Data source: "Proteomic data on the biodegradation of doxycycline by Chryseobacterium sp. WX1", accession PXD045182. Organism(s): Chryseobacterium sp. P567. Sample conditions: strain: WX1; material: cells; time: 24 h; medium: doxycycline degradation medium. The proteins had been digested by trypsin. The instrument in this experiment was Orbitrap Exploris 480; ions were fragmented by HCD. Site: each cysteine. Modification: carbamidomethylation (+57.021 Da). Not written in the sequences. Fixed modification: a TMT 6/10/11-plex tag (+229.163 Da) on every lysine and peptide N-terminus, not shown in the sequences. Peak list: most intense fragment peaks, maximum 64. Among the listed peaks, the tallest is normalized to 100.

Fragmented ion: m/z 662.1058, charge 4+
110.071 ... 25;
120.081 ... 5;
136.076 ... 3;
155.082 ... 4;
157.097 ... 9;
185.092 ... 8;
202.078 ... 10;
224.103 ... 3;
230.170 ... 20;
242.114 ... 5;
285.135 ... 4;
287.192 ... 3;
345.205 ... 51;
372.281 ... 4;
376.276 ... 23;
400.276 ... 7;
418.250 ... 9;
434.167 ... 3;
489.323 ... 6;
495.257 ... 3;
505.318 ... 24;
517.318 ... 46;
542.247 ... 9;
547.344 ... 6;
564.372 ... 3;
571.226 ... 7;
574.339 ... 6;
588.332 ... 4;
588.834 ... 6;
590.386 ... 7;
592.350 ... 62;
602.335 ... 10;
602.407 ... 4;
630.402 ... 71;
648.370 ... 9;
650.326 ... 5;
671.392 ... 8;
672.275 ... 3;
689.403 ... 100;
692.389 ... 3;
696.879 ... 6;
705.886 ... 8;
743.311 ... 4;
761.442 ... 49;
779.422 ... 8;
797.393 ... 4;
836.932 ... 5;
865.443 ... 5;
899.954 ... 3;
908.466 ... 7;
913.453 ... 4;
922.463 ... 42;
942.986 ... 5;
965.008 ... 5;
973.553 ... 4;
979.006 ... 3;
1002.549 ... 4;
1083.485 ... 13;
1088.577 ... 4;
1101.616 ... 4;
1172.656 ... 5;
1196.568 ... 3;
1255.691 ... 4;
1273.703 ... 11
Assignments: 110.071 = H immonium; 120.081 = F immonium; 155.082 = internal-PG; 157.097 = internal-PS-CO; 185.092 = internal-PS; 224.103 = internal-PGS-H2O; 230.170 = cleaved tag; 242.114 = internal-PGS; 285.135 = internal-HF; 345.205 = y4(2+); 376.276 = y1; 418.250 = b2; 434.167 = internal-FN(+0.98)GN; 489.323 = a3; 505.318 = y2; 517.318 = b3; 574.339 = y3-H2O; 592.350 = y3; 602.407 = a4; 630.402 = b4; 671.392 = y4-H2O; 689.403 = y4; 696.879 = b12-H2O(2+); 705.886 = b12(2+); 761.442 = b5; 779.422 = b13(2+); 836.932 = b14(2+); 865.443 = b15(2+); 913.453 = b16-H2O(2+); 922.463 = b16(2+); 942.986 = y16(2+); 973.553 = y7; 979.006 = b17(2+); 1002.549 = b8; 1088.577 = y8; 1101.616 = b9; 1172.656 = b10; 1255.691 = b11-H2O; 1273.703 = b11
Peptide: STVIMPGSVATHFN(+0.98)GNIPSEK
Certainty: confident, 99%
Formula: C111[13C]8H191N27[15N]2O36S; Mass error: +0.2 ppm; Explained intensity: 82%; Bonds covered: 17 of 20; Neutral mass: 2644.394 Da; Stretches of unproven order: S1-T2, P6-S8